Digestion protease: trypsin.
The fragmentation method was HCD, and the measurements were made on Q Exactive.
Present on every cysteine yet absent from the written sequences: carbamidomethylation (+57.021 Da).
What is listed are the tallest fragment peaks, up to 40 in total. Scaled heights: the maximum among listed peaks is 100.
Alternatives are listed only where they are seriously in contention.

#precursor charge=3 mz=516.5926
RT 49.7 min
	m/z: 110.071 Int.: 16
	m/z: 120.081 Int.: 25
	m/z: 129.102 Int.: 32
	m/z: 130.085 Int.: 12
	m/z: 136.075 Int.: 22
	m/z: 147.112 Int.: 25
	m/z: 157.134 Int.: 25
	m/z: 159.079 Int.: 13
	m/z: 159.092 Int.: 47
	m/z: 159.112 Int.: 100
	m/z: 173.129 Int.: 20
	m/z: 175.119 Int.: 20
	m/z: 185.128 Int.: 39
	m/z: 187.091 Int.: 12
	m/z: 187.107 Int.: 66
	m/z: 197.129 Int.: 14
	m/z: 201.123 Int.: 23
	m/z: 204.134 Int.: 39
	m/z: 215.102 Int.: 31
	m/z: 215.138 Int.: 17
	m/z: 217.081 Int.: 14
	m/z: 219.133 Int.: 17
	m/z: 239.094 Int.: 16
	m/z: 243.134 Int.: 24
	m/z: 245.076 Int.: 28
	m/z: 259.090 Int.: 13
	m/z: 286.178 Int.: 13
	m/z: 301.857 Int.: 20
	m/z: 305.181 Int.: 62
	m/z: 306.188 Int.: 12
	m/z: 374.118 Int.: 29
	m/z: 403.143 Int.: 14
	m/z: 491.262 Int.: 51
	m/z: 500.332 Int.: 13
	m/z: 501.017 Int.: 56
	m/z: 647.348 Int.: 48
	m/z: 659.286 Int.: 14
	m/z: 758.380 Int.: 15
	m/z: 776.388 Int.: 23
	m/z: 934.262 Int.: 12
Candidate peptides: {"SVVDEELEGVWTGK": "99%"}
Formula: C68H106N16O25
Theoretical neutral mass: 1546.7515 Da
Bond coverage: 9 of 13
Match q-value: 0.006
Ion assignments:
y1-H2O 129.102
y1-NH3 130.085
y1 147.112
Imm-W 159.092
a2 159.112
b2 187.107
y2 204.134
int VD 215.102
int EL-CO 215.138
int DE-CO 217.081
int EL 243.134
int DE 245.076
int EE 259.090
b3 286.178
y3 305.181
int DEE 374.118
y4 491.262
y6 647.348
b6 659.286
y7-H2O 758.380
y7 776.388